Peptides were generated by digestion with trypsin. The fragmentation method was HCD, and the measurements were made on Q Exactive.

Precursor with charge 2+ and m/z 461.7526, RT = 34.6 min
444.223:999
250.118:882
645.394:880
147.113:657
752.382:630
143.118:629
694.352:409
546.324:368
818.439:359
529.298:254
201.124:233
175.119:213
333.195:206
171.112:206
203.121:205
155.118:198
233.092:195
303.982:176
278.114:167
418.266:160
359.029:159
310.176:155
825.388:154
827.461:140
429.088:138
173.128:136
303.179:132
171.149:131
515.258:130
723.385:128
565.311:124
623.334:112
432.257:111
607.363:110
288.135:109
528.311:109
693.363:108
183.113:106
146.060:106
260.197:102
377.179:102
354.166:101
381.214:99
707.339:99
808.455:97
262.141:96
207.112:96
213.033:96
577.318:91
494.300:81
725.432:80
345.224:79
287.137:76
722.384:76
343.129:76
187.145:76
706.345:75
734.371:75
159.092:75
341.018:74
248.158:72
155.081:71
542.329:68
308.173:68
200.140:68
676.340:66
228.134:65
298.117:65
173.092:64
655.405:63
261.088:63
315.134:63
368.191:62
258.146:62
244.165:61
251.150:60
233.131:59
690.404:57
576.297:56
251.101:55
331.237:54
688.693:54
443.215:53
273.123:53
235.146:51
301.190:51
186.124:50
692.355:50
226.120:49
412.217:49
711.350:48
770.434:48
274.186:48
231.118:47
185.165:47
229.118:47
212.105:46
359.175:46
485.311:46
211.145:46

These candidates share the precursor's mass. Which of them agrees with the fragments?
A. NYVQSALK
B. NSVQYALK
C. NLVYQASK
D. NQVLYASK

(A)

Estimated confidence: almost certain
Peak labels: y1 at 147.113, y4-NH3++ at 201.124, a2 at 250.118, y2 at 260.197, b2-NH3 at 261.088, b2 at 278.114, internal QSA at 287.137, y3 at 331.237, b3-H2O at 359.175, b3 at 377.179, y4 at 418.266, y5-H2O at 528.311, y5-NH3 at 529.298, y5 at 546.324, y6 at 645.394, y7 at 808.455